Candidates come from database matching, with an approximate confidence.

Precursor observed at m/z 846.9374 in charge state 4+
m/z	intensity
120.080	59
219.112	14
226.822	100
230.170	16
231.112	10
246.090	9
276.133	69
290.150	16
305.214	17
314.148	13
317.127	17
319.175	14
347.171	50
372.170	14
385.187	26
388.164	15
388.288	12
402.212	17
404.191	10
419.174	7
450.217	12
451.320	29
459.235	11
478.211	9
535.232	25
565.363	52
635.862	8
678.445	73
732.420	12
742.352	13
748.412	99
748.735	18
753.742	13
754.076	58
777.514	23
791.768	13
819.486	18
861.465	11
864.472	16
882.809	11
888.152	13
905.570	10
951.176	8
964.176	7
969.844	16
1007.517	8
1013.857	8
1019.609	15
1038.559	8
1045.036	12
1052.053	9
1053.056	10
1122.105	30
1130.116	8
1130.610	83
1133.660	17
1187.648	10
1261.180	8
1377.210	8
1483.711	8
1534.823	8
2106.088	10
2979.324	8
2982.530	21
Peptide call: GAFAMGGMAAFIPSK[TMTpro]DEEHNNQVLNK[TMTpro]
Match confidence: near certain, 99%
Mods: a TMTpro tag on K15 and a TMTpro tag on K26
Elemental formula: C136[13C]14H236N36[15N]4O44S2
Theoretical neutral mass: 3383.7252 Da
Mass error: -1.4 ppm
Bond coverage: 17 of 25
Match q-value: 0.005
Residues whose order the peaks leave open: G1-F3, G7-M8, A10-F11, P13-S14, K15-E18
Peaks accounted for: Imm-F = 120.080; int AF = 219.112; int MGG = 246.090; b3 = 276.133; int AFA = 290.150; whole tag = 305.214; int AMGG = 317.127; a4 = 319.175; b4 = 347.171; a5 = 450.217; y1 = 451.320; b5 = 478.211; b6 = 535.232; y2 = 565.363; y8++ = 635.862; y3 = 678.445; int PSK[TMTpro]D = 732.420; y14+++ = 754.076; y4 = 777.514; y15+++ = 791.768; int PSK[TMTpro]DE = 861.465; y17+++ = 864.472; y18+++ = 888.152; y5 = 905.570; y21+++ = 969.844; y6 = 1019.609; y12++ = 1038.559; y14-NH3++ = 1122.105; y14++ = 1130.610; y7 = 1133.660

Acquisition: Digestion of the proteins employed trypsin. Run on Orbitrap Fusion Lumos.